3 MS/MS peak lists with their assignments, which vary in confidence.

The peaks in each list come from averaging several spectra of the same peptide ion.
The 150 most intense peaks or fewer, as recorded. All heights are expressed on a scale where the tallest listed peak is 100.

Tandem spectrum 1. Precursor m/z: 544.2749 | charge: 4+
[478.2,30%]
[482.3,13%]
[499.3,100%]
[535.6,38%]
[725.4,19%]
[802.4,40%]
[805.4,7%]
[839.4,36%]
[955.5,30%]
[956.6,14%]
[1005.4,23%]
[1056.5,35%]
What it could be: {"RETWDLFGITFDGHPNLR": "weak, 60%"}
Annotated peaks:
ion	m/z
y8++	478.2
y4-NH3+	482.3
y4+	499.3
y8+	955.5
y8+ M+1	956.6
b8+	1005.4
y9+	1056.5

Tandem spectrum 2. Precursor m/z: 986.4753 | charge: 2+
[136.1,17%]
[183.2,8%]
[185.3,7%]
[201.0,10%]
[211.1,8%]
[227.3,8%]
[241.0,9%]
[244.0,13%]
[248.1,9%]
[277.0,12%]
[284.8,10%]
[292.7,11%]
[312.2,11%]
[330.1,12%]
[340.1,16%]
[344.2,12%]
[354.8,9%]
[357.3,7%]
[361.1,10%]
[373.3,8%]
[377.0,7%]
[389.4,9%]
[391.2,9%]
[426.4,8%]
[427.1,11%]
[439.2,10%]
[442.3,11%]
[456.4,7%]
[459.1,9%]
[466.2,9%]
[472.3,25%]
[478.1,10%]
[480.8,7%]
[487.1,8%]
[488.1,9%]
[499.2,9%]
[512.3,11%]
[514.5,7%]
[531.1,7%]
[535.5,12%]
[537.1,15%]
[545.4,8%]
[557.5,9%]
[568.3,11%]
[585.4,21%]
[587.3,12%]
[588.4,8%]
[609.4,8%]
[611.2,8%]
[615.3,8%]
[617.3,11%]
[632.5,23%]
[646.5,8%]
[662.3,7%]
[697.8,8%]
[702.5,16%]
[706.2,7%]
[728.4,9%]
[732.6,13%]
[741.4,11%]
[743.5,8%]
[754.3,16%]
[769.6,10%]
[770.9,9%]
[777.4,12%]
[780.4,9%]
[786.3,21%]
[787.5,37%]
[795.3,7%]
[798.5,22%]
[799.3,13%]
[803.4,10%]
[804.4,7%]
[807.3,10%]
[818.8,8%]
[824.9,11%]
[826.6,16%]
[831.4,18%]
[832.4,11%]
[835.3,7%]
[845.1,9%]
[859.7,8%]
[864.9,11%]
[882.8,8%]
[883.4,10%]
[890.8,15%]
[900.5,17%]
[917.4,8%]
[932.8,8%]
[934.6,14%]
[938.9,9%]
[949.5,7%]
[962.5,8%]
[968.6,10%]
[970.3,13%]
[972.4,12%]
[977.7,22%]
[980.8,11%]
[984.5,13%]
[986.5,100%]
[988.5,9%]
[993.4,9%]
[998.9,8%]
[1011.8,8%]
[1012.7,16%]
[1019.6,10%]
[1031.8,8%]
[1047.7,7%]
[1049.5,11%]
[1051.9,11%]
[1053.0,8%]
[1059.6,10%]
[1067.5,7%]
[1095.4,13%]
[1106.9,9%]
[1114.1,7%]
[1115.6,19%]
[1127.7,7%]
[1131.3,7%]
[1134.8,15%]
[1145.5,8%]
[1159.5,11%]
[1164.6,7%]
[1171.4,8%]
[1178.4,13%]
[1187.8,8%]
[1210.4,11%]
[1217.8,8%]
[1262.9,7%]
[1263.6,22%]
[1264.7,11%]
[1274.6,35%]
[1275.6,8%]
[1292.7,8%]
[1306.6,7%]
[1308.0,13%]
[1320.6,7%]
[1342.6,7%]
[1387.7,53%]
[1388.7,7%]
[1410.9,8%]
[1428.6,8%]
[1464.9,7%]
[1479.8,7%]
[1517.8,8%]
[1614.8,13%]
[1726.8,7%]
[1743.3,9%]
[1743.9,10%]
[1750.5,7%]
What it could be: {"EVENLLDYLEYLSDEK": "very strong, 99%"}
Elemental formula: C88H134N18O33; Share of listed intensity explained: 18%; Species: Escherichia coli
Annotated peaks:
ion	m/z
imm(Y)	136.1
b2-H2O+	211.1
a3+	330.1
b3-H2O+	340.1
y3-H2O+	373.3
y3+	391.2
b4+	472.3
b5-NH3+	568.3
b5+	585.4
y6+	754.3
y7+	883.4
precursor-H2O++	977.7
y9+	1159.5
y10+	1274.6
y10+ M+1	1275.6
y11+	1387.7
y11+ M+1	1388.7
y13+	1614.8
y14-NH3+	1726.8
y14+	1743.9

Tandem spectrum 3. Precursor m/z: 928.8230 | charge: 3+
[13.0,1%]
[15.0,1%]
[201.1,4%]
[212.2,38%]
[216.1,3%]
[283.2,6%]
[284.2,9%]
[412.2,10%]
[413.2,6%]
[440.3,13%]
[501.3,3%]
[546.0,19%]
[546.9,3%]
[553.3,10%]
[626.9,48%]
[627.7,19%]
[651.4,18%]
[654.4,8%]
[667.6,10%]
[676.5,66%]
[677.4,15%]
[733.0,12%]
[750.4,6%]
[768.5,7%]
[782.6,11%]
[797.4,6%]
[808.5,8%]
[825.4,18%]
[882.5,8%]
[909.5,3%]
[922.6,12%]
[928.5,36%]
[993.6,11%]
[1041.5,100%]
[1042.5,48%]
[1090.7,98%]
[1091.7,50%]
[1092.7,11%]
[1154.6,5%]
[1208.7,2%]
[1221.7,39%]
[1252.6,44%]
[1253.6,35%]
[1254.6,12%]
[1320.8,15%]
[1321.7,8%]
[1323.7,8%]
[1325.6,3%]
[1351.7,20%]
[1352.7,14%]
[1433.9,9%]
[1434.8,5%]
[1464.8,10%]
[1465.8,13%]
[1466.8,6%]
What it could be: {"DEVRPIDTDPNVLVMPADGVISQL(+6)GK": "strong, 90%"}
Elemental formula: C114[13C]6H200N32O41S; Share of listed intensity explained: 74%; Species: Escherichia coli
Annotated peaks:
ion	m/z
y11++	546.0
b11++	626.9
y6+	651.4
b12++	676.5
b13++	733.0
y7+	750.4
b14++	782.6
a7+	797.4
b7-NH3+ or y23-H2O+++	808.5
b7+	825.4
b8-NH3+	909.5
y9+	922.6
y10+	993.6
b9+	1041.5
b9+ M+1	1042.5
y11+	1090.7
y11+ M+1	1091.7
y12+	1221.7
b11+	1252.6
b11+ M+1	1253.6
y13+	1320.8
y13+ M+1	1321.7
a12+	1323.7
b12+	1351.7
b12+ M+1	1352.7
y14+	1433.9
y14+ M+1	1434.8
b13+	1464.8

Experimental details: Origin (species): Escherichia coli. Fragmentation mode: HCD. Expect fragment mass errors of up to 0.5 m/z.